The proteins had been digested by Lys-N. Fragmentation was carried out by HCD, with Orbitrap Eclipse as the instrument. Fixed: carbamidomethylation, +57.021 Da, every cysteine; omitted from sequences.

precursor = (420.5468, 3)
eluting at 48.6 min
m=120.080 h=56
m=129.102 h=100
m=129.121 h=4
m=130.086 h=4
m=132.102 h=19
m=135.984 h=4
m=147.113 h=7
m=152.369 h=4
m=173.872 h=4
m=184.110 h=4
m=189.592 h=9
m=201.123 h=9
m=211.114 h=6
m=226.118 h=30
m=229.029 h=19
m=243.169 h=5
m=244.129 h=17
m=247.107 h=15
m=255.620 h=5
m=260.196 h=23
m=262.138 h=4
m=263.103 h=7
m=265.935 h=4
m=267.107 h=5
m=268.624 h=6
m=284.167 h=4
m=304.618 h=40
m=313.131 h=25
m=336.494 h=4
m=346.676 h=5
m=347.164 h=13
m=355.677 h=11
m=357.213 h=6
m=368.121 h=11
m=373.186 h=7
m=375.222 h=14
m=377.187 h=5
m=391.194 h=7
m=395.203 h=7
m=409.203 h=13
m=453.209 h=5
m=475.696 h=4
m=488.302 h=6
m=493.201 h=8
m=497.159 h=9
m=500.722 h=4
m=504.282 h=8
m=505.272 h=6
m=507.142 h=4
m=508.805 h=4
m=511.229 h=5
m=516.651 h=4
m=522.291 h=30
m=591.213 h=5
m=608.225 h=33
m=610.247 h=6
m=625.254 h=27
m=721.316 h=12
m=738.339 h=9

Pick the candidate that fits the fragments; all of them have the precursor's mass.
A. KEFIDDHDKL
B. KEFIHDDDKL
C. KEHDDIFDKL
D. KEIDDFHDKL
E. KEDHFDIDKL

Option C: KEHDDIFDKL. Matching b and y ions: 4 for A, 4 for B, 10 for C, 4 for D and 6 for E.

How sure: 0.99
Matched peaks:
Imm-F: 120.080
b5-NH3++: 304.618
b5-NH3: 608.225
y4: 522.291
b5: 625.254
b5++: 313.131
y2: 260.196
y1: 132.102
internal-DK: 244.129
b4-NH3++: 247.107
y3: 375.222
b6-NH3: 721.316
internal-HDD: 368.121
b3-NH3++: 189.592
internal-EHDD: 497.159
b6: 738.339
b4-NH3: 493.201
y4-H2O: 504.282
b3: 395.203
internal-FDK: 391.194
internal-FD: 263.103
y3-H2O: 357.213
b4++: 255.620
y2-NH3: 243.169
internal-EH: 267.107
b8++: 500.722